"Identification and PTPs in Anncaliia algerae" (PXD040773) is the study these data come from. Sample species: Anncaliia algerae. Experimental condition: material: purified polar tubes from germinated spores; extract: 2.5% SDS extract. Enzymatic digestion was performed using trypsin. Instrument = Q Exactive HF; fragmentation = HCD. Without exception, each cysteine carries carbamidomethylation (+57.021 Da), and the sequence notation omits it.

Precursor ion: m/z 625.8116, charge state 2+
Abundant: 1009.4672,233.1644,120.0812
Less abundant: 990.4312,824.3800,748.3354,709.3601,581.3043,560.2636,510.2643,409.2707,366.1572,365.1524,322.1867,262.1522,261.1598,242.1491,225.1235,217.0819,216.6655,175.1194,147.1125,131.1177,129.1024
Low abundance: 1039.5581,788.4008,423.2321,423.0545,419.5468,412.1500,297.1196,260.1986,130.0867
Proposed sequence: IQGQDQASTFR
Match confidence: almost certain
Modifications: none; Theoretical neutral mass: 1249.6051 Da; Precursor neutral mass: 1249.609 Da
Ions assigned: 175.1194: y1, 322.1867: y2, 423.2321: y3, 510.2643: y4, 581.3043: y5, 709.3601: y6, 824.3800: y7, 1009.4672: y9, 242.1491: b2, 560.2636: y10-18(2+), 225.1235: b2-17, 120.0812: immonium F